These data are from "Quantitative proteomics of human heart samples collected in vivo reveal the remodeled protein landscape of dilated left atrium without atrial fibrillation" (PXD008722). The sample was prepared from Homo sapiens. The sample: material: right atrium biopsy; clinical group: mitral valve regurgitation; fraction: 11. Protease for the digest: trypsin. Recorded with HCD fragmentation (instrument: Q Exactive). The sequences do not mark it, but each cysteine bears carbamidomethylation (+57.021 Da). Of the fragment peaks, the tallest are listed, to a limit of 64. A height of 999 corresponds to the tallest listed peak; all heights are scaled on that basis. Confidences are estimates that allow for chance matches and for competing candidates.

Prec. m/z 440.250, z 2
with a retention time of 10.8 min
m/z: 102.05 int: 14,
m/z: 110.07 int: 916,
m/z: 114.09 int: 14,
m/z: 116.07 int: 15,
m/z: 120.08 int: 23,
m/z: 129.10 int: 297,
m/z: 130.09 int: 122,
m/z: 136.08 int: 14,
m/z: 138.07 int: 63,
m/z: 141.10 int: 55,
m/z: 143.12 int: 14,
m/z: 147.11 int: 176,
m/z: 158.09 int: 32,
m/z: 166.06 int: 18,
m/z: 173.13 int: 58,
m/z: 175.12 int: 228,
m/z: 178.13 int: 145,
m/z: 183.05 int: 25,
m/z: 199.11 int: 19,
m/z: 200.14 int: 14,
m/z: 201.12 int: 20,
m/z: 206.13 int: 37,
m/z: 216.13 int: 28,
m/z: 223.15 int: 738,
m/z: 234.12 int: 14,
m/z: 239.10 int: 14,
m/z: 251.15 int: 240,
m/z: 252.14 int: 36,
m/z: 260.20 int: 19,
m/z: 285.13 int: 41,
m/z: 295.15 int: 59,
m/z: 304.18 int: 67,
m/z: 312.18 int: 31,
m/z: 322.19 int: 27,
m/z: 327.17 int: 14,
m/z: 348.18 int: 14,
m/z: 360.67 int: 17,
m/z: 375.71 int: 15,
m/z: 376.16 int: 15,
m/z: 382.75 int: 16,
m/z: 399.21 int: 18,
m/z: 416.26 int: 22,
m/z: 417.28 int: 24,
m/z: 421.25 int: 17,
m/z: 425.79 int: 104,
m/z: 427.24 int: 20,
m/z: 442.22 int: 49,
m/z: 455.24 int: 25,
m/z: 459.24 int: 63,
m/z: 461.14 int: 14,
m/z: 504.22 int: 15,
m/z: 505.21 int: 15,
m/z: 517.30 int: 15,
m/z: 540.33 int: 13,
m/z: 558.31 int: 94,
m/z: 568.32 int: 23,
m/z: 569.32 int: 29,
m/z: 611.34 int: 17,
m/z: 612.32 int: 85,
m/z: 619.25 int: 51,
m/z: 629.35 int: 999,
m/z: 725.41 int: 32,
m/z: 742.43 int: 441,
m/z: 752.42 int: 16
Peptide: HIAVFHR - almost certain
Modified residues: none
Elemental formula: C41H62N14O8
Bonds covered: 6 of 6
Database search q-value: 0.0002
Protein: Molybdopterin synthase catalytic subunit (MOCS2, O96007)
Location: 118-124
Measured neutral mass: 878.485 Da
Peak annotations: y1 175.12, y2 312.18, y3 459.24, y4 558.31, y5 629.35, y6 742.43, b2 251.15, b3 322.19, b4 421.25, b5 568.32, y1-NH3 158.09, y2-NH3 295.15, y3-NH3 442.22, y5-NH3 612.32, y6-NH3 725.41, b3-H2O 304.18, a2 223.15, a5 540.33, internal FH 285.13, internal AVFH 455.24, Imm-H 110.07, Imm-F 120.08